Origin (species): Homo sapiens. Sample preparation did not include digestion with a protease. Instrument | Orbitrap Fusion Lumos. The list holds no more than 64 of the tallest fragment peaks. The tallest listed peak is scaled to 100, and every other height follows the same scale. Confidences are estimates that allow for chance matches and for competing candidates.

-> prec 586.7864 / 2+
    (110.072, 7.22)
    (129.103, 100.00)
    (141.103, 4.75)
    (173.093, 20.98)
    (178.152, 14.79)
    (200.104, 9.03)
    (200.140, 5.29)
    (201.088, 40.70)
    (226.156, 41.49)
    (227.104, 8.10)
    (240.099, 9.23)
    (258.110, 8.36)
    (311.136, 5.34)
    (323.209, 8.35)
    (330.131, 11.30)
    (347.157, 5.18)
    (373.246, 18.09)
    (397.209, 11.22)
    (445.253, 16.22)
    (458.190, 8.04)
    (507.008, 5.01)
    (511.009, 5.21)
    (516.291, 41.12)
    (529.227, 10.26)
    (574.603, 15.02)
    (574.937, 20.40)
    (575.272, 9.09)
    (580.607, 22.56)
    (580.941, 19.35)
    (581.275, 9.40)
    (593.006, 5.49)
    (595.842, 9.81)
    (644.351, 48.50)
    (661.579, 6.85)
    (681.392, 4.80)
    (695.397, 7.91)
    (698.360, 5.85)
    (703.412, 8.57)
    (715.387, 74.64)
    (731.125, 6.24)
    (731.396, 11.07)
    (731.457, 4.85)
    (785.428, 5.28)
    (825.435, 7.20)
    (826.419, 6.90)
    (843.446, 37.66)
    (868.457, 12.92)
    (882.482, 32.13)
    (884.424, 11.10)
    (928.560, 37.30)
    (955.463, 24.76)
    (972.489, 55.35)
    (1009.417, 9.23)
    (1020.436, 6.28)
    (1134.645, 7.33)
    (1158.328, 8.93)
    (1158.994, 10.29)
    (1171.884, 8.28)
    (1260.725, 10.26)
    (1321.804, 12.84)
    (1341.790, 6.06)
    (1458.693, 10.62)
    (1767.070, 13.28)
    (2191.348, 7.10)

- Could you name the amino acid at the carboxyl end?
  Alanine (A)

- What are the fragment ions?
  445.253 y4, 516.291 y5 +A, 644.351 y6 +Q, 715.387 y7 +A, 843.446 y8 +Q, 972.489 y9 +E, 201.088 b2 +AE, 330.131 b3 +E, 458.190 b4 +Q, 529.227 b5 +A, 884.424 b8 +QAR, 955.463 b9 +A, 200.104 y2-H2O, 698.360 y7-NH3, 826.419 y8-NH3, 173.093 a2

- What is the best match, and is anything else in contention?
  AEEQAQARAQA (prob. 99%)

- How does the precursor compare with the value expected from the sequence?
  Referenced to the computed m/z of 586.7864, the error is +0.1 ppm.